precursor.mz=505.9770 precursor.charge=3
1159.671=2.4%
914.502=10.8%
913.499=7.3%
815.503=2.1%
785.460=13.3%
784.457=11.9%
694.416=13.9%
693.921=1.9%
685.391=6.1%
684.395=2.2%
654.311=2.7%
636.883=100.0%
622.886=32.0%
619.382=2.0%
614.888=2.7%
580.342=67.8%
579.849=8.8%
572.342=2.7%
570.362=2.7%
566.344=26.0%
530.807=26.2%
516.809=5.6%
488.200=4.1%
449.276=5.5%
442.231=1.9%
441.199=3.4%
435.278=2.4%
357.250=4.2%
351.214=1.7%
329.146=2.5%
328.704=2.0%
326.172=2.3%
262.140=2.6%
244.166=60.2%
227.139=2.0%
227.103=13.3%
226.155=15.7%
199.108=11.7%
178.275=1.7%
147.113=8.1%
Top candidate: IRRQFPVYVLPK (99%)
Theoretical neutral mass: 1514.9086 Da
Bonds covered: 6 of 11
Fragment assignments:
1159.671=2.4% b9
914.502=10.8% ?
913.499=7.3% ?
815.503=2.1% y7
785.460=13.3% ?
784.457=11.9% ?
694.416=13.9% ?
693.921=1.9% ?
685.391=6.1% ?
684.395=2.2% b5-NH3
654.311=2.7% ?
636.883=100.0% b10²⁺
622.886=32.0% ?
619.382=2.0% y5
614.888=2.7% ?
580.342=67.8% b9²⁺
579.849=8.8% ?
572.342=2.7% PVYVL internal
570.362=2.7% ?
566.344=26.0% ?
530.807=26.2% b8²⁺
516.809=5.6% ?
488.200=4.1% ?
449.276=5.5% b7²⁺
442.231=1.9% ?
441.199=3.4% ?
435.278=2.4% ?
357.250=4.2% y3
351.214=1.7% b5²⁺
329.146=2.5% ?
328.704=2.0% ?
326.172=2.3% ?
262.140=2.6% ?
244.166=60.2% y2
227.139=2.0% y2-NH3
227.103=13.3% ?
226.155=15.7% y2-H2O
199.108=11.7% ?
178.275=1.7% ?
147.113=8.1% y1

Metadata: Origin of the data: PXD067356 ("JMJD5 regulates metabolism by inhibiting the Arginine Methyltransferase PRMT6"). The study's record names Homo sapiens and Mus musculus. PAC digest on HILIC beads (KingFisher) with trypsin; nanoLC on 25 cm Aurora C18 column, 70 min gradient; Orbitrap Fusion Lumos, DIA mode (45 windows). The sample: genotype: JMJD5 wild type. Proteolysis: trypsin. Fragmentation: HCD; instrument: Orbitrap Fusion Lumos.